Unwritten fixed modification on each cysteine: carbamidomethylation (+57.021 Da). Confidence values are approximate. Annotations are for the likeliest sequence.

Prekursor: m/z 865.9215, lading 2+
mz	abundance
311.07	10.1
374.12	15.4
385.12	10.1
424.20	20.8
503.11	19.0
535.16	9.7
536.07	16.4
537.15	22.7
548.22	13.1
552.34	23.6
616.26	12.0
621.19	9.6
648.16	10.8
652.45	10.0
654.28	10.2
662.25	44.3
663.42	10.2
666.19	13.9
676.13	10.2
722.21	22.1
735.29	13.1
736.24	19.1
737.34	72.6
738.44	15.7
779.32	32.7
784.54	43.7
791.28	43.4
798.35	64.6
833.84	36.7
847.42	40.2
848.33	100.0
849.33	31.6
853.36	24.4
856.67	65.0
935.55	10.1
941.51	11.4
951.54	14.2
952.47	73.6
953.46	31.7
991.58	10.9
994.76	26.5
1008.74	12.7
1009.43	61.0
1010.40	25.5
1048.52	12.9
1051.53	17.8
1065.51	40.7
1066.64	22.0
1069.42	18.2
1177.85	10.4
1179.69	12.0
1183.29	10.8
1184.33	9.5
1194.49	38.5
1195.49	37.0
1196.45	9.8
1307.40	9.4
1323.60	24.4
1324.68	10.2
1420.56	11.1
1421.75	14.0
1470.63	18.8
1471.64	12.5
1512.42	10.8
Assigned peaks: 311.07 = y(2) | 424.20 = y(3) | 552.34 = y(4) | 737.34 = y(6) | 952.47 = y(8) | 1065.51 = y(9) | 1194.49 = y(10) | 1323.60 = y(11) | 1470.63 = y(12) | 784.54 = y(13)^2 | 537.15 = b(4) | 666.19 = b(5) | 779.32 = b(6) | 1051.53 = b(9) | 1307.40 = b(11) | 1420.56 = b(12) | 535.16 = y(4)-NH3 | 1048.52 = y(9)-NH3 | 648.16 = b(5)-H2O | 662.25 = y(11)^2 or y(5)-H2O | 848.33 = b(7)-H2O or y(7)-NH3 | 856.67 = prec-H2O^2 | 738.44 = y(6) iso1 | 953.46 = y(8) iso1 | 1066.64 = y(9) iso1 | 1324.68 = y(11) iso1 | 1471.64 = y(12) iso1
Call: YPFEELSQGQQLCK[Label:2H(4)] [0.99]
Monoisotopic mass: 1729.8283 Da
Bond coverage: 11 of 13
From protein: Protein FAM76B (FAM76B, Q5HYJ3)
Protein positions: 16-29
Order not shown by the fragments: S7-Q8, C13-K14

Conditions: Organism(s): Homo sapiens. SILAC (light/medium/heavy) GFP-Trap IP, SDS-PAGE, ten gel slices, in-gel trypsin digestion, nanoLC on LTQ Orbitrap Elite, CID in ion trap. The sample was digested using trypsin. For these measurements the instrument was LTQ Orbitrap Elite. Expect fragment mass errors of up to 0.5 m/z.